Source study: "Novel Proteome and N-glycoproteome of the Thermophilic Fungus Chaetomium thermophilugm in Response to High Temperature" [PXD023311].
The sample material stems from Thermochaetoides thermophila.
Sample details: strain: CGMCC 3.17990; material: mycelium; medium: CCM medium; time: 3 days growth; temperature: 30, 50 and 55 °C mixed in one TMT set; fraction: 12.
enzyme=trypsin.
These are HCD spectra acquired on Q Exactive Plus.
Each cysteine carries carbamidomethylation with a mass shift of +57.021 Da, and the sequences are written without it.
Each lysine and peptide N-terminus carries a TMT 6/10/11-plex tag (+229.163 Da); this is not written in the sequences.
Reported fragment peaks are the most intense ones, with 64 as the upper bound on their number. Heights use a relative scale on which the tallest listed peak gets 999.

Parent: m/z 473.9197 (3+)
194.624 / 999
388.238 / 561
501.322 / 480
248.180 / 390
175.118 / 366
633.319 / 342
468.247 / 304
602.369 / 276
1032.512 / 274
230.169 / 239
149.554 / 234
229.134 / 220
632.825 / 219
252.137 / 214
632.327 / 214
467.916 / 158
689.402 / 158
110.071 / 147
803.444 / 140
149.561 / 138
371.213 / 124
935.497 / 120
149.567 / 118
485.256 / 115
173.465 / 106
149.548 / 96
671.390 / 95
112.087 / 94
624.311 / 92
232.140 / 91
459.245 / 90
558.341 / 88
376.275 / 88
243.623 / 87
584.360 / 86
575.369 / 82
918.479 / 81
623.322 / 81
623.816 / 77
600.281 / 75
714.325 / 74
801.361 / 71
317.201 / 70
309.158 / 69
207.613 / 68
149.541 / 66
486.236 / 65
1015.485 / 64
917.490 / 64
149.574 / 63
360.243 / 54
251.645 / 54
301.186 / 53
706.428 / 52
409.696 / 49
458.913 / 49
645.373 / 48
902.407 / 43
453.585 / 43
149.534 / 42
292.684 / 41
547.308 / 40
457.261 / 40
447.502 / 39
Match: SALTSNNN[Deamidated]GRR [0.99]
Modifications: deamidation on N8; Chemical formula: C53[13C]4H99N20[15N]O21; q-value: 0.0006; Protein match: ATP-grasp domain-containing protein (CTHT_0064190, G0SEL7); Organism: Chaetomium thermophilum; Precursor neutral mass: 1418.737 Da
Explained peaks:
- 194.62: y3(2+)
- 388.24: b2
- 501.32: b3
- 175.12: y1
- 468.25: precursor-17(3+)
- 602.37: b4
- 1032.51: b8
- 230.17: whole tag
- 252.14: y4(2+)
- 467.92: precursor-18(3+)
- 689.40: b5
- 803.44: b6
- 371.21: y3-17
- 485.26: y4-18
- 671.39: b5-18
- 112.09: imm. R-17
- 243.62: y4-17(2+)
- 584.36: b4-18
- 623.32: b10(2+)
- 600.28: y5-17
- 714.33: y6-17
- 801.36: y7-17
- 317.20: b1
- 309.16: y5(2+)
- 486.24: y4-17
- 1015.49: b8-17
- 917.49: b7
- 360.24: a2
- 409.70: y7(2+)
- 902.41: y8-17